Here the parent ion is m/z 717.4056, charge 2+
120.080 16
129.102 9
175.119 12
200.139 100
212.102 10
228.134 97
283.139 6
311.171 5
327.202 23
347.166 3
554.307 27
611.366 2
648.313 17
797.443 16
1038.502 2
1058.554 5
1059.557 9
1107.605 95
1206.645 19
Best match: NIVPNVWSLHVR, 0.90
Modified residues: none
Chemical formula: C66H104N20O16
Calculated mass: 1432.7939 Da
Precursor error: +1.9 ppm
Backbone bonds with an ion: 5 of 11
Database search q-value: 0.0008
Protein match: Cofactor of beta-methylthiolation of ribosomal protein S12 (ycaO, Q88GU7)
Residues: 182-193
Protein's organism: Pseudomonas putida
Measured neutral mass: 1432.797 Da
Fragment assignments:
y1: 175.119
a2: 200.139
int PN: 212.102
b2: 228.134
int VPN: 311.171
b3: 327.202
y9^2: 554.307
y5: 611.366
y6: 797.443
y9: 1107.605

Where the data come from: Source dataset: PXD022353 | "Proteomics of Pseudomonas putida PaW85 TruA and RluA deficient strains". Biological source: Pseudomonas putida KT2440. The protease here was trypsin. What were the spectra measured on? LTQ Orbitrap XL.